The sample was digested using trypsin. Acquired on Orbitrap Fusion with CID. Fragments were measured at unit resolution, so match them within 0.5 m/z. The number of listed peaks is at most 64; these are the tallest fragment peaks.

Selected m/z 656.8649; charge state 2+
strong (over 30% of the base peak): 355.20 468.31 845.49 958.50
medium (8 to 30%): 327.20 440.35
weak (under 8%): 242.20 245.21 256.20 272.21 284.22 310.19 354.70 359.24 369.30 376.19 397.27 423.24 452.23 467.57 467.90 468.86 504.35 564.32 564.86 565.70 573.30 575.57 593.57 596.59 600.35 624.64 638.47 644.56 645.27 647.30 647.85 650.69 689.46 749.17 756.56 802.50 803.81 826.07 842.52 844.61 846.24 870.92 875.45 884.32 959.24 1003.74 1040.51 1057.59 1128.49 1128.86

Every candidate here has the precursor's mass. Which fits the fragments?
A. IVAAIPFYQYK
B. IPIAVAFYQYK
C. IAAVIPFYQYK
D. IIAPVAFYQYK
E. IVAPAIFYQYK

Candidate C. Series b and y, matched ions: 11 for A, 5 for B, 14 for C, 5 for D and 7 for E.

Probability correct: 0.99
Annotation: y6 845.49 | b5 468.31 | y7 958.50 | b4 355.20 | a4 327.20 | a5 440.35 | y8 1057.59 | b3 256.20 | precursor-H2O^2+ 647.85 | y9 1128.49 | y9^2+ 564.86 | y2 310.19 | y6^2+ 423.24 | b8 875.45 | y10^2+ 600.35